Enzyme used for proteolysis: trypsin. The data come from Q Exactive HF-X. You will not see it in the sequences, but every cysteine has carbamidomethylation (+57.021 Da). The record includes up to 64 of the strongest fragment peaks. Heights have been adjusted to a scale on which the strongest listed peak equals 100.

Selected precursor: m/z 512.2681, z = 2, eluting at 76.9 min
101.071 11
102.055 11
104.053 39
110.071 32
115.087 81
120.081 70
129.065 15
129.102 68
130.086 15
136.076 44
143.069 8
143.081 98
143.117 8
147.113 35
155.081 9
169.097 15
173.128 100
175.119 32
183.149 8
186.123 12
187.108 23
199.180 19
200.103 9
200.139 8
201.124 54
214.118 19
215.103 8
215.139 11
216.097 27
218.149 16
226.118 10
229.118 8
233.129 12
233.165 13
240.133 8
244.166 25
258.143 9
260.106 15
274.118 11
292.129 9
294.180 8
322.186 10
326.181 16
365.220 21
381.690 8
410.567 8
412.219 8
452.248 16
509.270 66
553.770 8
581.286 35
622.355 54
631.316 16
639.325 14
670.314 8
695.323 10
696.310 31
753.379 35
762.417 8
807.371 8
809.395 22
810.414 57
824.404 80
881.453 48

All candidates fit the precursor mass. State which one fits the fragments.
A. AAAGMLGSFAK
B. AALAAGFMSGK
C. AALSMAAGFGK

Candidate A, AAAGMLGSFAK. b and y ions matched in the spectrum: 10 for A, 3 for B and 4 for C.

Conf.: 0.99
Explained peaks: internal-AG-CO at 101.071; immonium M at 104.053; a2 at 115.087; immonium F at 120.081; internal-AG at 129.065; y1-H2O at 129.102; y1-NH3 at 130.086; b2 at 143.081; y1 at 147.113; a3 at 186.123; internal-AAG at 200.103; y2-H2O at 200.139; y2-NH3 at 201.124; b3 at 214.118; y2 at 218.149; internal-LGS-H2O at 240.133; internal-LGS at 258.143; internal-AGM at 260.106; internal-GSF-H2O at 274.118; internal-GSF at 292.129; y3 at 365.220; y4 at 452.248; y5 at 509.270; y6 at 622.355; y8 at 810.414; y9 at 881.453